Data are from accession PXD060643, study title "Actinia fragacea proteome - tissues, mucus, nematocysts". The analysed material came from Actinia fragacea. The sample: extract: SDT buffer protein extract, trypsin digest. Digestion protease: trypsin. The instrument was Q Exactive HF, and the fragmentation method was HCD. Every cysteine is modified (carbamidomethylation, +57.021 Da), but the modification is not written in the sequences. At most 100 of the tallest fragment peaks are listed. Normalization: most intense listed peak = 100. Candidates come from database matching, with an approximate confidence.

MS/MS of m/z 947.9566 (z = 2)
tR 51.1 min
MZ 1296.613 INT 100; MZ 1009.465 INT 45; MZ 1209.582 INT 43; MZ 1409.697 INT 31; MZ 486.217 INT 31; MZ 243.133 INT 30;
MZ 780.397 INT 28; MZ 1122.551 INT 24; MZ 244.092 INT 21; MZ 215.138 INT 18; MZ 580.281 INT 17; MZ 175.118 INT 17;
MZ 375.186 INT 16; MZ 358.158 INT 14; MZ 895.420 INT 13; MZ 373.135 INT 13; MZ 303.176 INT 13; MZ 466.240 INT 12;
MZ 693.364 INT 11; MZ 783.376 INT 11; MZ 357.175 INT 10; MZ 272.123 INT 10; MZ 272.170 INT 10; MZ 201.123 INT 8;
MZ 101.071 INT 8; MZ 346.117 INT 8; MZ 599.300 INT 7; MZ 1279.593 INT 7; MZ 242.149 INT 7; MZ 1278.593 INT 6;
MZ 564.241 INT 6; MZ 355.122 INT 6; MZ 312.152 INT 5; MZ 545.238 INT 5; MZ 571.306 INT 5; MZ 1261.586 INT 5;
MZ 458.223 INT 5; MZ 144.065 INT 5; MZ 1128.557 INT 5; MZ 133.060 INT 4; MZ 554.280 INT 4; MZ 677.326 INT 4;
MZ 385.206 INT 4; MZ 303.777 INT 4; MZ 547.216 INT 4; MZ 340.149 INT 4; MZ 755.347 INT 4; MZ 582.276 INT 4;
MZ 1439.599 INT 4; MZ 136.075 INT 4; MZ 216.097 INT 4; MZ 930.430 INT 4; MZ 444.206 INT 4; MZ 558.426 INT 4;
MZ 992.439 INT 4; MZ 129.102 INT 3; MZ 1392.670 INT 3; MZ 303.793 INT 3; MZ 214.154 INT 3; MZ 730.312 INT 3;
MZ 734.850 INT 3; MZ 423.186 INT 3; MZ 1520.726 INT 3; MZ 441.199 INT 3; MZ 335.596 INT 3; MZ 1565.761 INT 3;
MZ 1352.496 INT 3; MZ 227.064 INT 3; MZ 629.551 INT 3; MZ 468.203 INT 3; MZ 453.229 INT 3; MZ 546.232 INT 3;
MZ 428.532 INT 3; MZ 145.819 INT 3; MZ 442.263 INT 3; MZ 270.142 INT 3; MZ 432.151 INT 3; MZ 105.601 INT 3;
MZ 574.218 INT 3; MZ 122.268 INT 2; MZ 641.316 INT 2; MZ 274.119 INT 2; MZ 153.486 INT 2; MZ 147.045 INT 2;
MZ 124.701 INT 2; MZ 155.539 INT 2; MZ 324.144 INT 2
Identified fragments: y11 = 1296.613, y8 = 1009.465, y10 = 1209.582, y12 = 1409.697, b4 = 486.217, b2 = 243.133, y6 = 780.397, y9 = 1122.551, internal DQ = 244.092, a2 = 215.138, y4 = 580.281, y1 = 175.118, b3 = 358.158, y7 = 895.420, internal EDQ = 373.135, y2 = 303.176, y3 = 466.240, y5 = 693.364, internal DQL = 357.175, internal LS = 201.123, immonium Q = 101.071, b5 = 599.300, y11-NH3 = 1279.593, internal QL = 242.149, y11-H2O = 1278.593, internal EDQ-H2O = 355.122, a5 = 571.306, a4 = 458.223, b3-H2O = 340.149, b7-H2O = 755.347, b5-NH3 = 582.276, immonium Y = 136.075, internal DQ-CO = 216.097, internal DQLS = 444.206, y8-NH3 = 992.439, y12-NH3 = 1392.670, internal QL-CO = 214.154, y13-NH3 = 1520.726, b4-H2O = 468.203
Ranked matches:
- LEDQLSSLNDSLNYQR (near certain)
Formula: C79H127N23O31
Calculated monoisotopic mass: 1893.9068 Da
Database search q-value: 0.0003
Protein match: GRIP and coiled-coil domain-containing protein 2-like (LOC116301995, A0A6P8IJG5)
Protein positions: 1227-1242
Observed mass: 1893.899 Da